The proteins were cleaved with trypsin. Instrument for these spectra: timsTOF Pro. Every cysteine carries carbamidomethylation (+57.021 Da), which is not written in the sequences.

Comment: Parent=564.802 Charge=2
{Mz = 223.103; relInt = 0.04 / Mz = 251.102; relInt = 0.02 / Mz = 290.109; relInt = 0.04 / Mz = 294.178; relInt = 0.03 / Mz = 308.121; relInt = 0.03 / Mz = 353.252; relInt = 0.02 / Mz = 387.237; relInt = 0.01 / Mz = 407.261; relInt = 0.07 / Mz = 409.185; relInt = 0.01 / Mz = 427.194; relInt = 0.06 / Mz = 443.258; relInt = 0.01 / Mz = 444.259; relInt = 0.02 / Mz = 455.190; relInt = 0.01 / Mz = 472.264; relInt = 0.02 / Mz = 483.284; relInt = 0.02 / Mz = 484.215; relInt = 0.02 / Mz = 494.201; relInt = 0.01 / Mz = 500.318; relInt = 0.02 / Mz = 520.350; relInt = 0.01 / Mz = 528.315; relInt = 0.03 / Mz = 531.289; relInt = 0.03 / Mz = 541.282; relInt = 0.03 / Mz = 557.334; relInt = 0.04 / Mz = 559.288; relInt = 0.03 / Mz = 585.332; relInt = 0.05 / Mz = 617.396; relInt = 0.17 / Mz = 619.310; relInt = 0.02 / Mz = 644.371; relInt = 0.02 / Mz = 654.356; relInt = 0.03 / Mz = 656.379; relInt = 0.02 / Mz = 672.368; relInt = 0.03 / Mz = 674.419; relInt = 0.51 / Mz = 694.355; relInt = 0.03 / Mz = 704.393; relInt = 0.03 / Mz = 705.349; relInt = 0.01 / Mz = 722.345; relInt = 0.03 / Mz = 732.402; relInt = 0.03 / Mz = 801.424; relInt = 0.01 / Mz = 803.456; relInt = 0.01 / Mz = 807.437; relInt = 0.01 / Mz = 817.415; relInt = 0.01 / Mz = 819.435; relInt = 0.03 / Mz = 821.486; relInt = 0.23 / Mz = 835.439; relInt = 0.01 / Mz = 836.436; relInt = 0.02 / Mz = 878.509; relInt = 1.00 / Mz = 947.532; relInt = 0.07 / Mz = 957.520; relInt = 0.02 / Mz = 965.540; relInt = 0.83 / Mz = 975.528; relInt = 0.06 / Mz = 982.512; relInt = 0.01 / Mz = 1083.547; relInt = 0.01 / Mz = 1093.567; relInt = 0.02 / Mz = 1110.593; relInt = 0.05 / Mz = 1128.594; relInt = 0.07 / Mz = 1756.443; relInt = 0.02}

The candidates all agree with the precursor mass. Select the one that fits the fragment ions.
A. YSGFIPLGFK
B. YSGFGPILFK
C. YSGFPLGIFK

B; YSGFGPILFK. b and y ions with a match: 11 for A, 15 for B and 13 for C.

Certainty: 99%
Matched peaks:
- 223.103: a(2)
- 251.102: b(2)
- 290.109: b(3)-H2O
- 294.178: y(2)
- 308.121: b(3)
- 407.261: y(3)
- 427.194: a(4)
- 455.190: b(4)
- 483.284: y(9)^2
- 494.201: b(5)-H2O
- 520.350: y(4)
- 617.396: y(5)
- 674.419: y(6)
- 694.355: a(7)
- 722.345: b(7)
- 807.437: a(8)
- 817.415: b(8)-H2O
- 821.486: y(7)
- 835.439: b(8)
- 878.509: y(8)
- 947.532: y(9)-H2O
- 965.540: y(9)
- 982.512: b(9)